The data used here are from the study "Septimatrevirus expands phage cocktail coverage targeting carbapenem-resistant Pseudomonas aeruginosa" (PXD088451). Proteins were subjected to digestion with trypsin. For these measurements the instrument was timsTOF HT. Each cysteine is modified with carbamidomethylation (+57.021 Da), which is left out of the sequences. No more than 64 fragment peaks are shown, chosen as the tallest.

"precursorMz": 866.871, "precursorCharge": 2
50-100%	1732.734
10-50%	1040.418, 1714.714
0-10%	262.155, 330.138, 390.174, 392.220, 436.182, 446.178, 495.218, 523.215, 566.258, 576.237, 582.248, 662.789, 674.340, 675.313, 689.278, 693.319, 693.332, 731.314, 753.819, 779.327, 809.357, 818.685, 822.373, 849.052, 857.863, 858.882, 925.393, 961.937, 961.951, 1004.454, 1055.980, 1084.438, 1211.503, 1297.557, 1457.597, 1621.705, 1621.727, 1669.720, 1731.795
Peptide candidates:
#1 GTGGYSAVDN[Deamidated]DIDEYR (confidence 75%)
#2 GTGGYSAVDNDIDEYR[Deamidated] (confidence 5%)
Observed mass: 1731.727 Da
Identified fragments (top candidate): [(436.182, "b5+"), (495.218, "a6+"), (523.215, "b6+"), (576.237, "b7-H2O+"), (582.248, "y4+"), (675.313, "b8-H2O+"), (693.319, "b8+"), (779.327, "y14-NH3++"), (857.863, "precursor-H2O++"), (925.393, "y7+"), (1040.418, "y8+"), (1297.557, "y11+"), (1732.734, "precursor+")]